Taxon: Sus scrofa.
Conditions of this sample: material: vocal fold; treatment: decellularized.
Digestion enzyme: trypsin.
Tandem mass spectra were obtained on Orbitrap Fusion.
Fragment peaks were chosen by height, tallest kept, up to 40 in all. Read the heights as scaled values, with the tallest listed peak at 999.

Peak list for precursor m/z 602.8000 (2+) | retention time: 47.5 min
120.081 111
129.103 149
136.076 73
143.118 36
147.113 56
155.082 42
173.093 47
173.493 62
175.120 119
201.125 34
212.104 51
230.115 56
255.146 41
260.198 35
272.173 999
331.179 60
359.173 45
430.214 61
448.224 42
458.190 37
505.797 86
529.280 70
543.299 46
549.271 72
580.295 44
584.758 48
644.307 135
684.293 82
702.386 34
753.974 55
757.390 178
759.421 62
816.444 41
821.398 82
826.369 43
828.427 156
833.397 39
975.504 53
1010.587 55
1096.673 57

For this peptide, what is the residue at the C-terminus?
Arginine [R].

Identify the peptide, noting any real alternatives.
1. AGTFALDAADPR (confidence 0.99)

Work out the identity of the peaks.
y1 at 175.120, y2 at 272.173, y5 at 529.280, y6 at 644.307, y7 at 757.390, y8 at 828.427, y9 at 975.504, b3 at 230.115, b5 at 448.224, y2-17 at 255.146, b3-18 at 212.104, b4-18 at 359.173, b5-18 at 430.214, b6-18 at 543.299, immonium F at 120.081